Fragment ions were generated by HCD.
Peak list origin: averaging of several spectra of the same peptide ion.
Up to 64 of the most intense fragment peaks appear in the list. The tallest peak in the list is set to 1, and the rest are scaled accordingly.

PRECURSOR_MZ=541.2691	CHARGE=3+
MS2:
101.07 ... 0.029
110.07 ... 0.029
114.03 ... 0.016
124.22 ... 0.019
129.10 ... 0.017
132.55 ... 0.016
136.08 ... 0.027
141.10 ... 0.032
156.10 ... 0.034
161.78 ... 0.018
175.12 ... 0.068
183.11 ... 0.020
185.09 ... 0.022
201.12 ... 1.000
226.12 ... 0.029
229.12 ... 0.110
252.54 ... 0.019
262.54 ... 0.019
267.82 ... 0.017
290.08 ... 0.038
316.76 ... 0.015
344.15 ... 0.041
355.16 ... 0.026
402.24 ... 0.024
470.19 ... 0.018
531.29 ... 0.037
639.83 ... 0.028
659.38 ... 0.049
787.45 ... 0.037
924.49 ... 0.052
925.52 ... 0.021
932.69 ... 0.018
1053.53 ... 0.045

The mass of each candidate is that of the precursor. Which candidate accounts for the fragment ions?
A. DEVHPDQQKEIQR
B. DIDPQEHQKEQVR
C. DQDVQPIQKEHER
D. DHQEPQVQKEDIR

Option B.

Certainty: 0.99
Peak labels:
a2 201.12
b2 229.12
y1 175.12
y7 924.49
y5 659.38
y8 1053.53
b3 344.15
y6 787.45
y4 531.29
immonium Q 101.07
immonium H 110.07
int(PQ) 226.12
y10++ 639.83
int(PQE) 355.16
y3 402.24
int(DPQE) 470.19